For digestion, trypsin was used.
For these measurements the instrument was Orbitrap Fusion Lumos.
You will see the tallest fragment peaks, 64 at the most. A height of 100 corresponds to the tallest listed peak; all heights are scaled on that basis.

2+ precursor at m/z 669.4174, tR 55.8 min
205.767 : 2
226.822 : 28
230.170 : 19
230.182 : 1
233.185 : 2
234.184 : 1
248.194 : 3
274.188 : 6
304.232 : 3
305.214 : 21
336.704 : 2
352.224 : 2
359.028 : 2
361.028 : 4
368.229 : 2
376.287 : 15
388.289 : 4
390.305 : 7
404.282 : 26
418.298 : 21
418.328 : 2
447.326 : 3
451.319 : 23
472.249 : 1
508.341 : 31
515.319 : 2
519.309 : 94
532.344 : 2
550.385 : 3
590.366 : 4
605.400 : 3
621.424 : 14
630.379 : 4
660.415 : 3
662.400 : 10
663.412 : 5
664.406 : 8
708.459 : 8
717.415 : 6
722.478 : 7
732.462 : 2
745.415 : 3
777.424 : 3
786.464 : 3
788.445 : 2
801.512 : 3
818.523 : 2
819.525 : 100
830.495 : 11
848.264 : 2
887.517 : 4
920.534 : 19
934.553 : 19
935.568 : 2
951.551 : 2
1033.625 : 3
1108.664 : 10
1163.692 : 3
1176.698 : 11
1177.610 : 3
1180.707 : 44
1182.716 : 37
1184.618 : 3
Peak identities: {"y1": 451.319, "y2": 508.341, "y3": 621.424, "y4": 722.478, "y5": 819.525, "y6": 934.553, "b1": 404.282, "b2": 519.309, "b4": 717.415, "b5": 830.495, "b6": 887.517, "y5-18": 801.512, "a1": 376.287, "parent-18^2": 660.415, "cleaved tag": 305.214}
Best candidate: (+304.21)-VDPTLGK(+304.21)
Confidence: 99%
Close rivals: none
Elemental formula: C48[13C]14H106N10[15N]4O17 | Share of listed intensity explained: 54% | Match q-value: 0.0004 | Measured neutral mass: 1336.820 Da | Order taken from the database: none